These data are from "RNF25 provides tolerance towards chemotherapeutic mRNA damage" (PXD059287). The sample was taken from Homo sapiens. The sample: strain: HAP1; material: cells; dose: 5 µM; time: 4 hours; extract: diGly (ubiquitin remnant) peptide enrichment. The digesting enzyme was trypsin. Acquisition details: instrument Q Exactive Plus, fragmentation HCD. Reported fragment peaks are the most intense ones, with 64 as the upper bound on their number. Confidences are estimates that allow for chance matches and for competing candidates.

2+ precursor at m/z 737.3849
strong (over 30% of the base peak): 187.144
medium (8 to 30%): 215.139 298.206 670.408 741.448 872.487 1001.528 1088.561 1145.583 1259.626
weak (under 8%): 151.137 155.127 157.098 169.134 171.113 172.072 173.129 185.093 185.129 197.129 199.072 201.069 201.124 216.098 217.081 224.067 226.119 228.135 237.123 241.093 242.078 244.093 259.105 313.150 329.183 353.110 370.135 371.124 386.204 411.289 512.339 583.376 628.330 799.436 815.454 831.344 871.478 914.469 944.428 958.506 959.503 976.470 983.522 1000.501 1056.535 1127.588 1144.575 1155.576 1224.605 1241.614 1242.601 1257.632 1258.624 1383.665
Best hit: TLNGSEMASATLFK[Label:2H(4)]
Assignment confidence: 99%
Modifications: a SILAC label on K14; Cleavages seen: 12 of 13; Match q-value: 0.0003; Order taken from the database: T1-L2
Ion assignments:
187.144	a2
1259.626	y12
215.139	b2
741.448	y7
872.487	y8
1145.583	y11
670.408	y6
1001.528	y9
298.206	y2
1088.561	y10
172.072	internal NG
1242.601	y12-NH3
512.339	y4
151.137	y1
583.376	y5
411.289	y3
241.093	internal NGS-H2O
1241.614	y12-H2O
329.183	b3
983.522	y9-H2O
228.135	internal LN
197.129	b2-H2O
259.105	internal NGS
386.204	b4
199.072	internal SE-H2O
217.081	internal SE